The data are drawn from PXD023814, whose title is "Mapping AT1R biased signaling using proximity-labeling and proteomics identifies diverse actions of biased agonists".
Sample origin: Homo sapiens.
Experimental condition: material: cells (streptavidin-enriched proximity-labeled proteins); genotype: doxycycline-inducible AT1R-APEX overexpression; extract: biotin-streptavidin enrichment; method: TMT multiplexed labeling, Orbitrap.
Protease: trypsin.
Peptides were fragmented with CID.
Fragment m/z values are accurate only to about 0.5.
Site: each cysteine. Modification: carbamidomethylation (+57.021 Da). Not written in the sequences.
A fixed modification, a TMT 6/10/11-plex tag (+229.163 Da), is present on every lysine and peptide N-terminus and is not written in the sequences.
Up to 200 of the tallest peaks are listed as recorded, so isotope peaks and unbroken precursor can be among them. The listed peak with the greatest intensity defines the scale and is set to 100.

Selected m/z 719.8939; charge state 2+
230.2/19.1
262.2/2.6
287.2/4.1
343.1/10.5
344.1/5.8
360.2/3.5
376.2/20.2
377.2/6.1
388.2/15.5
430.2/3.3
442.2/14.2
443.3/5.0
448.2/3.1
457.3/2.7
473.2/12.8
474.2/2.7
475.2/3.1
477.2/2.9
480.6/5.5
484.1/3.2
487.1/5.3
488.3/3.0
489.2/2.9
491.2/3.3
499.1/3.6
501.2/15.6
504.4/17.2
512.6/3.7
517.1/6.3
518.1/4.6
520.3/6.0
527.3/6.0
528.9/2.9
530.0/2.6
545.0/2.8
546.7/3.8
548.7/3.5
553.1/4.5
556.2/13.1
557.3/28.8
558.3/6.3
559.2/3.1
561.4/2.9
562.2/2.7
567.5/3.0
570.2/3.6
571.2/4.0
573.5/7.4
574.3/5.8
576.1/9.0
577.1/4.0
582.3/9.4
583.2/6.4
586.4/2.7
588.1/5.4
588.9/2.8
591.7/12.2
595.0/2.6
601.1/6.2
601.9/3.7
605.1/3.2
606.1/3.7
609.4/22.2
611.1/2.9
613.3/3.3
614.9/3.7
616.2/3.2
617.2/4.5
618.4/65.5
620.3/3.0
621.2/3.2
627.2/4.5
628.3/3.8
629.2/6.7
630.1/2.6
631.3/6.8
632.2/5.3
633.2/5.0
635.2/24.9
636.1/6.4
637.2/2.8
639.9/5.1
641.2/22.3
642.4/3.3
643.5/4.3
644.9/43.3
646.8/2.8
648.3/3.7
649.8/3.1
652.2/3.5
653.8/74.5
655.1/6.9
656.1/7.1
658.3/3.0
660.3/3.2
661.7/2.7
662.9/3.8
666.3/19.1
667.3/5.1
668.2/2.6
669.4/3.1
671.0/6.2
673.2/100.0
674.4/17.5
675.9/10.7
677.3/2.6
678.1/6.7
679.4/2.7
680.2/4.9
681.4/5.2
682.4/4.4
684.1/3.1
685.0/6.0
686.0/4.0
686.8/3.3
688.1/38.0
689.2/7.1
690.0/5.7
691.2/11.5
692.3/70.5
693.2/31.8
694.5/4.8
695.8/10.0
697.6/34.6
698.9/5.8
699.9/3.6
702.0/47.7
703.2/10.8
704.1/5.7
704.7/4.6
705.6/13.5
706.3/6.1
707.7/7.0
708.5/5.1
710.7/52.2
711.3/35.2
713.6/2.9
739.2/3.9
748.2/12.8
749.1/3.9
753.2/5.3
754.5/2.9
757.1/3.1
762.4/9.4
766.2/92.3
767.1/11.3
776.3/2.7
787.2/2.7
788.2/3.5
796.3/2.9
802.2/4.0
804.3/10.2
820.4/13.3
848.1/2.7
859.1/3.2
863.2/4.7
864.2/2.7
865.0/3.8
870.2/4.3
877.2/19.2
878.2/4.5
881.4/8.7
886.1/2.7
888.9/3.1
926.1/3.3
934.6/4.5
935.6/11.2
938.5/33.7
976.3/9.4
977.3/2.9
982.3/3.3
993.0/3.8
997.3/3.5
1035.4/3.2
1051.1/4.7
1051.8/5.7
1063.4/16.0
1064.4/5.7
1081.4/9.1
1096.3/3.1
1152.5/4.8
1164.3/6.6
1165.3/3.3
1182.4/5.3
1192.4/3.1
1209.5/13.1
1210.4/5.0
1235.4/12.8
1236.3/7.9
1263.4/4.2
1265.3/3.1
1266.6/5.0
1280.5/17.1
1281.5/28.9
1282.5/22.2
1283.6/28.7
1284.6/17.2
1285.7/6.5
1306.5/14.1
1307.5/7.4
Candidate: GTIGDMMQK
Certainty: confident
Also possible: -
Elemental formula: C55[13C]8H109N13[15N]2O18S2; Cleavages seen: 8 of 8; Organism: Homo sapiens; Precursor neutral mass: 1437.773 Da; Order taken from the database: none
Ion assignments:
b1 287.2
y1 376.2
y1+i 377.2
b2 388.2
a3 473.2
b3 501.2
y2 504.4
y3 635.2
y3+i 636.1
b5 673.2
b5+i 674.4
precursor-H2O^2 710.7
y4 766.2
y4+i 767.1
b6 804.3
y5 881.4
y6 938.5
b8 1063.4
b8+i 1064.4
y8 1152.5